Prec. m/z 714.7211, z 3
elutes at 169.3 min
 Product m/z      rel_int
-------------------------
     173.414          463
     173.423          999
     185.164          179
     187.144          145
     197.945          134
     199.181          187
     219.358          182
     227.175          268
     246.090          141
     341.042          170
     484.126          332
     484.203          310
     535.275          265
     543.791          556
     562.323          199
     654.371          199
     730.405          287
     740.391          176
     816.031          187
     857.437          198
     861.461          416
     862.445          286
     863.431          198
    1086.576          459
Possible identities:
#1 MNIISIVVDAPQDAISALSGK (prob. 0.60)
Fragment annotation: 543.791 is y11²⁺, 1086.576 is y11, 861.461 is y9, 535.275 is y11-NH3²⁺, 562.323 is y6, 246.090 is b2

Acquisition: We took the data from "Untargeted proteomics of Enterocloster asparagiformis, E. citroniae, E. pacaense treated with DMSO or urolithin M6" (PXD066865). Conditions of this sample: material: cell lysate; treatment: vehicle (DMSO); time: 4 h. The proteins underwent trypsin digestion. Data acquired on Orbitrap Fusion.